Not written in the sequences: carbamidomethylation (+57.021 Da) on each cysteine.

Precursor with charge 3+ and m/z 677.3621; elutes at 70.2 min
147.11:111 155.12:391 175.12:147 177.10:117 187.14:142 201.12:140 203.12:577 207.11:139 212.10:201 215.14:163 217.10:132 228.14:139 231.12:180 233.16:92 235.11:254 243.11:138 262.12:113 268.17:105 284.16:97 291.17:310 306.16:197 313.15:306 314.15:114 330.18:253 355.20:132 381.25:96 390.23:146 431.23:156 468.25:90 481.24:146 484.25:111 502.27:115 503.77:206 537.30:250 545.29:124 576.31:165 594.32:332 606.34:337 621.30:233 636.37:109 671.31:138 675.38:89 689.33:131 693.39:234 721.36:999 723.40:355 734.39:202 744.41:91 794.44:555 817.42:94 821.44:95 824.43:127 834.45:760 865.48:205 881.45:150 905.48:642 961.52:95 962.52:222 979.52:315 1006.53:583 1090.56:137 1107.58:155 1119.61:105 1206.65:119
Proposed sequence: VMPNTPALVQNAASVFVSGK, 99%
PTMs: none; Monoisotopic mass: 2029.0666 Da; Cleavages seen: 13 of 19; From protein: Pyrroline-5-carboxylate reductase (PSYICH_LOCUS8527, A0A9P0GCL4); Taxon: Psylliodes chrysocephalus; Measured neutral mass: 2029.064 Da
What each peak is:
* 147.11 = y1
* 203.12 = a2
* 231.12 = b2
* 291.17 = y3
* 313.15 = PNT internal
* 314.15 = QNA internal
* 381.25 = PALV internal
* 390.23 = y4
* 481.24 = PNTPA internal
* 537.30 = y5
* 545.29 = y11-H2O++
* 594.32 = PNTPAL internal
* 636.37 = y6
* 723.40 = y7
* 744.41 = y15++
* 794.44 = y8
* 824.43 = b8
* 865.48 = y9
* 905.48 = b9-H2O
* 961.52 = y10-H2O
* 979.52 = y10
* 1090.56 = y11-NH3
* 1107.58 = y11
* 1206.65 = y12

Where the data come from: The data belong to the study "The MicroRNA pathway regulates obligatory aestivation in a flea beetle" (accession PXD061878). Organism(s): Psylliodes chrysocephalus. Conditions of this sample: material: whole body, adult females (pool of 4). Digested with trypsin. Fragmentation by HCD; spectra measured on Q Exactive.